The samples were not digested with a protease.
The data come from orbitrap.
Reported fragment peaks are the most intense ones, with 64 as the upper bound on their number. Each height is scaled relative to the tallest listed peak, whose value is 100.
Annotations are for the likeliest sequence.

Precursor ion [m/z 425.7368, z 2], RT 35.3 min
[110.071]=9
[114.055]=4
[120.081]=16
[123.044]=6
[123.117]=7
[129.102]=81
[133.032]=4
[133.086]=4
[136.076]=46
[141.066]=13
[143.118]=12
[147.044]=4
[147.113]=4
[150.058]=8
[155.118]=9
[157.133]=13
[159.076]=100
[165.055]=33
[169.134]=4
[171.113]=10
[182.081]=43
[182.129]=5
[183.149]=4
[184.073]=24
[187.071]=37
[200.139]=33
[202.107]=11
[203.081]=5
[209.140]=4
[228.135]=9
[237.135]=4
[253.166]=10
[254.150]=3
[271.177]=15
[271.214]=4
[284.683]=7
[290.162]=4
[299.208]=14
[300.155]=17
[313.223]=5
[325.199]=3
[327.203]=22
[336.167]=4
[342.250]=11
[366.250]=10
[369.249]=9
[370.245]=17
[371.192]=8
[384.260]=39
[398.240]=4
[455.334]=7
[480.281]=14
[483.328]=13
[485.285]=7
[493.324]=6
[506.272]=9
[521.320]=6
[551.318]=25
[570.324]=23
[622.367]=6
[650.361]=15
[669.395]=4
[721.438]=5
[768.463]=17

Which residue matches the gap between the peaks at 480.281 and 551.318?
Observed 71.037, residue mass 71.037, matched to alanine (A).

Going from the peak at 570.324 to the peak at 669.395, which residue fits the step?
The difference is 99.071, which corresponds to valine (V), residue mass 99.068.

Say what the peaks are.
182.081	y1
480.281	y4
551.318	y5
187.071	b2
300.155	b3
371.192	b4
570.324	b6
669.395	b7
159.076	a2
271.177	int. AKA
299.208	int. KAV
313.223	int. LAK
370.245	int. AKAV
384.260	int. ALAK
136.076	imm(Y)

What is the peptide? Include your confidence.
DALAKAVY, good

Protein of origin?
Unconventional myosin-Ic (MYO1C, O00159), residues 379 to 386.